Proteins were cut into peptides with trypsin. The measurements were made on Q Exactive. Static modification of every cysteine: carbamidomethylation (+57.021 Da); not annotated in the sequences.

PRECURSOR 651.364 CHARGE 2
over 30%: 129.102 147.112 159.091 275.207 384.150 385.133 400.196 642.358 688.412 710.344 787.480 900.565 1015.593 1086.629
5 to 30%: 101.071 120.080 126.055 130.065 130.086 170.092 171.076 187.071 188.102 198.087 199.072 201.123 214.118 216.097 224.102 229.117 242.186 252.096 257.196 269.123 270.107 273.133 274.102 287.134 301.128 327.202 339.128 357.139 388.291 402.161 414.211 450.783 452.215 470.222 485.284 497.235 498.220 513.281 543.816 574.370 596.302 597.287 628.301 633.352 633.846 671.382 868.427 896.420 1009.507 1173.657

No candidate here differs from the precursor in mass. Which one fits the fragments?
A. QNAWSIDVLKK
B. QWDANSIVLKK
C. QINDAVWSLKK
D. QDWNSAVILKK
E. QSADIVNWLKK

(E)
Compare the matched b and y ions: 4 for A, 4 for B, 4 for C, 4 for D and 15 for E.

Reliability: confident, 99%
Fragment matches:
787.48,y6
129.10,y1-H2O
385.13,b4-NH3
642.36,precursor-H2O^2
688.41,y5
275.21,y2
384.15,b4-H2O
147.11,y1
1086.63,y9
900.57,y7
1015.59,y8
710.34,b7-H2O
159.09,Imm-W
400.20,int. VNW
574.37,y4
130.09,y1-NH3
188.10,a2
198.09,b2-H2O
388.29,y3
301.13,int. NW
1173.66,y10
896.42,b8-H2O
498.22,b5-NH3
101.07,a1
216.10,b2
513.28,int. IVNW
1009.51,b9-H2O
201.12,int. DI-CO
270.11,b3-NH3
596.30,b6-H2O
497.24,b5-H2O
414.21,int. NWL
269.12,b3-H2O
242.19,int. LK
187.07,int. AD
199.07,b2-NH3
671.38,y5-NH3
597.29,b6-NH3
214.12,int. VN
287.13,b3
229.12,int. DI
402.16,b4
450.78,y7^2
257.20,y2-H2O
274.10,int. SAD
327.20,int. IVN
273.13,int. NW-CO
543.82,y9^2